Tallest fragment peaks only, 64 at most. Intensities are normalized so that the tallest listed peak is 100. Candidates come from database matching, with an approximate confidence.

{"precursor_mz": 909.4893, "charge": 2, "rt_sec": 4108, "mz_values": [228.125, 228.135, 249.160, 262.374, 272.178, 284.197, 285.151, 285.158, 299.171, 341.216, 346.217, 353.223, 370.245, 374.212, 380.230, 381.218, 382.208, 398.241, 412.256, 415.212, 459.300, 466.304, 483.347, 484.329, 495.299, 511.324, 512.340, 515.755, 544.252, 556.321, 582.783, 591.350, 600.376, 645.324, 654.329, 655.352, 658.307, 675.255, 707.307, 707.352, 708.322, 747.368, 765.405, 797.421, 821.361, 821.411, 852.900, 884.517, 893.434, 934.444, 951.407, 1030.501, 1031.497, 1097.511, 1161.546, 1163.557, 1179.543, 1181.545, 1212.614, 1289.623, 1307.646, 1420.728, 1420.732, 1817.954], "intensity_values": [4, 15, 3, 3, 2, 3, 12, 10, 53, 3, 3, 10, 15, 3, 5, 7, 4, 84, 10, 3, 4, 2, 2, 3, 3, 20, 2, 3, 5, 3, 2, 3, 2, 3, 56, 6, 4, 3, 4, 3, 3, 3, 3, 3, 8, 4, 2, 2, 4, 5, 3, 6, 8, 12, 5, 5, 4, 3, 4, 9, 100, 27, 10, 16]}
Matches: {"INAVIPLYINYEHMK": "high, 99%"}
Modified residues: none
Chemical formula: C85H132N20O22S
Theoretical neutral mass: 1816.9546 Da
Mass error: +5.2 ppm
Share of listed intensity explained: 72%
Backbone bonds with an ion: 9 of 14
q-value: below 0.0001
Neutral mass: 1816.964 Da
Annotation: 1307.646 y10; 398.241 b4; 654.329 y10++; 299.171 b3; 1420.728 y11; 511.324 b5; 1817.954 p; 228.135 b2; 370.245 a4; 1097.511 y8; 285.158 int(NAV); 1289.623 y10-H2O; 821.361 y6; 381.218 b4-NH3; 544.252 y4; 380.230 b4-H2O; 934.444 y7; 645.324 y10-H2O++; 284.197 int(AVI); 415.212 y3; 591.350 b6-NH3; 884.517 b8

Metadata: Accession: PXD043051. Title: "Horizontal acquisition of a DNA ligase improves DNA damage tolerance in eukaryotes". Material from Adineta vaga was analysed. Experimental condition: material: whole animal soluble protein extract. The peptides result from digestion with trypsin. Note that the instrument was timsTOF Pro.